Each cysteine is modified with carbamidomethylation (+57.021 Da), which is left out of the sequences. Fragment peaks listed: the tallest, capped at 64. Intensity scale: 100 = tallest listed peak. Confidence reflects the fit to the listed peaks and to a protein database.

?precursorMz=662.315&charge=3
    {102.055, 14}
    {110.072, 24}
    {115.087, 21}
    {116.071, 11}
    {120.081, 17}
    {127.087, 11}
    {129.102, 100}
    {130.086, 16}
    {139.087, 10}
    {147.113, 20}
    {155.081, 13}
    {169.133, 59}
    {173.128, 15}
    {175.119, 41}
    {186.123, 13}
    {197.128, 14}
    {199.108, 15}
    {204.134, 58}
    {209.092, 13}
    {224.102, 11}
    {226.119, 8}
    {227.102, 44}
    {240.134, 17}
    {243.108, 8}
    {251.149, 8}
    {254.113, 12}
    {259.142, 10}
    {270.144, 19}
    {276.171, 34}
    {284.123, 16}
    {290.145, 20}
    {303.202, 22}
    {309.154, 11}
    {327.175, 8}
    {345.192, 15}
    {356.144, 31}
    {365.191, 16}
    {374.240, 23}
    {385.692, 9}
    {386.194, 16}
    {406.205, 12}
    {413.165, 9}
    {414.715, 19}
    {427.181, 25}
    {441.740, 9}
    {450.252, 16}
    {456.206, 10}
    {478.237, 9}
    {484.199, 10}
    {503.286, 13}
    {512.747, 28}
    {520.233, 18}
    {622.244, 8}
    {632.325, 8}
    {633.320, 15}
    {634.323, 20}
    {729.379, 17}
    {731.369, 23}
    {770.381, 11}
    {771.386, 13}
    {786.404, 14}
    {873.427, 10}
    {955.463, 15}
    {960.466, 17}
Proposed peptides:
1. KFS(ph)KEEPVSSGPEEAVGK (secure)
Modifications: phosphorylation on S3; Elemental formula: C83H134N21O33P; Calculated monoisotopic mass: 1983.9191 Da; Explained intensity: 47%; Backbone bonds with an ion: 11 of 17; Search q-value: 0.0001; Protein match: Nucleolar protein 56 (NOP56, O00567); Protein positions: 561-578; Protein's organism: Homo sapiens; Measured neutral mass: 1983.923 Da; Order not shown by the fragments: K1-F2, S3-V8
Matched peaks: 102.055 Imm-E | 120.081 Imm-F | 129.102 y1-H2O | 130.086 y1-NH3 | 147.113 y1 | 186.123 y2-H2O | 204.134 y2 | 259.142 b2-NH3 | 276.171 b2 | 284.123 int. GPE | 303.202 y3 | 345.192 b3-H3PO4 | 356.144 int. EEP | 365.191 y7 2+ | 374.240 y4 | 413.165 int. GPEE | 414.715 b7-H3PO4 2+ | 427.181 int. PEEA | 503.286 y5 | 632.325 y6 | 729.379 y7 | 731.369 b6-H3PO4 | 786.404 y8 | 873.427 y9 | 960.466 y10

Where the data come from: The sample was obtained from Homo sapiens. Conditions of this sample: health: multiple myeloma; strain: MM.1S; extract: phosphopeptide enrichment (Fe3+-IMAC). The peptides come from proteins digested with trypsin. MS instrument: Q Exactive Plus | fragmentation: HCD.